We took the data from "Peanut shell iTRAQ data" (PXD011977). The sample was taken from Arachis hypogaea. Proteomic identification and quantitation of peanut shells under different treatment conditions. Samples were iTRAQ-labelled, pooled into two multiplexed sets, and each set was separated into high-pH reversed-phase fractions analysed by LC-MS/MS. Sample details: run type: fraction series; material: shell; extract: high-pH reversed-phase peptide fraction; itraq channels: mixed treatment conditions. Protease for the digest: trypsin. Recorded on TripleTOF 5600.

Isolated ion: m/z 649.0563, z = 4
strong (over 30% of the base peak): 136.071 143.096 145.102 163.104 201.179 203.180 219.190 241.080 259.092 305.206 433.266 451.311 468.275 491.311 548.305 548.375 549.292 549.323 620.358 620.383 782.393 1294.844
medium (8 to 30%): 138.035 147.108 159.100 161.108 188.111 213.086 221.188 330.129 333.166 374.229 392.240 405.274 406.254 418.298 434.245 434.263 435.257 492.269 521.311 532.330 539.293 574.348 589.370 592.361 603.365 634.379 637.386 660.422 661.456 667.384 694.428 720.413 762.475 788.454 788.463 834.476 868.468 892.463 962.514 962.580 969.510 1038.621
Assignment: (+304.21)-YAQDEEAADDQEETGWK(+304.21) 90%
Modified residues: an iTRAQ 8-plex tag on the N-terminus and an iTRAQ 8-plex tag on K17
Chemical formula: C97[13C]14H165N27[15N]2O42
Share of listed intensity explained: 15%
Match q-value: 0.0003
Protein match: Transmembrane 9 superfamily member (Ahy_B03g061963, A0A444ZSJ2)
Species: Arachis hypogaea
Order not fixed by the main ion series: A2-Q3, E5-T14
Fragment matches:
  451.311 y(1)+
  468.275 b(1)+
  521.311 b(2)-H2O+
  620.383 y(2)-NH3+
  637.386 y(2)+
  667.384 b(3)+
  694.428 y(3)+
  782.393 b(4)+